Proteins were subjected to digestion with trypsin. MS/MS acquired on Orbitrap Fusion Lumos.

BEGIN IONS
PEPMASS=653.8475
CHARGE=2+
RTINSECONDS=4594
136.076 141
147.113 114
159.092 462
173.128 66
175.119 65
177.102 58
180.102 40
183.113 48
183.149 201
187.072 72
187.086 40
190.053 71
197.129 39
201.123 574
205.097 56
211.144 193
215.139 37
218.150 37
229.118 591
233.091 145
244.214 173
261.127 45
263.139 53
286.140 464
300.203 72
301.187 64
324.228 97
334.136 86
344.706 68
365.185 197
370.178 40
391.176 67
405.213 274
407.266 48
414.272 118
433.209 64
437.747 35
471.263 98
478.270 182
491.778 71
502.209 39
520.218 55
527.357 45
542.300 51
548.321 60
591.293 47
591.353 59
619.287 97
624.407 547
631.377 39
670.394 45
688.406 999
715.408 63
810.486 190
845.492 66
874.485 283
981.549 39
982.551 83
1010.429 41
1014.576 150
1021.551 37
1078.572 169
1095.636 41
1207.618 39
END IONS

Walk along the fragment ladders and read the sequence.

The precursor is at m/z 653.8475, its charge is 2+, and its neutral mass is 1305.680 Da.

From the C-terminus, the y series, with water plus one proton (19.018) as its origin:
y1 147.113: +128.095 = K
y2 218.150: +71.037 = A
y3 365.185: +147.035 = M(+15.99)
y4 478.270: +113.085 = L/I
y5 591.353: +113.083 = L/I
y6 688.406: +97.053 = P
y7 874.485: +186.079 = W
y8 1021.551: +147.066 = F
y9 1078.572: +57.021 = G
y10 1207.618: +129.046 = E
Final y -> MH+: 99.07 = V

b series, reading in from the N-terminus, initial value a proton (1.007):
b2 229.118: +228.111 = tentatively D + L/I, or E + V, or M + P, order unknown
b3 286.140: +57.022 = G
b4 433.209: +147.069 = F
b5 619.287: +186.078 = W

The assignment is VEGFWPIIM(ox)AK, and calculation gives its mass as 1305.679 Da. The steps do not tell L from I, so the letters chosen there are not shown by the ladders.

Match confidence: 0.99
Matched peaks: y1 +K (147.113), y2 +A (218.150), y3 +M(ox) (365.185), y4 +I (478.270), y5 +I (591.353), y6 +P (688.406), y6^2 (344.706), y7 +W (874.485), y7^2 (437.747), y8 +F (1021.551), y9 +G (1078.572), y10 +E (1207.618), b2 +VE (229.118), b3 +G (286.140), b4 +F (433.209), b5 +W (619.287), y3-64 (301.187), y4-64 (414.272), y5-64 (527.357), y6-64 (624.407), y7-64 (810.486), y9-64 (1014.576), a2 (201.123), a4 (405.213), a5 (591.293), int. GF-28 (177.102), int. PI-28 (183.149), int. EG (187.072), int. GF (205.097), int. PI (211.144), int. IM(ox) (261.127), int. PII (324.228), int. GFW (391.176), int. PIIM(ox) (471.263), int. EGFW (520.218), int. PIIM(ox)A (542.300), imm. W (159.092)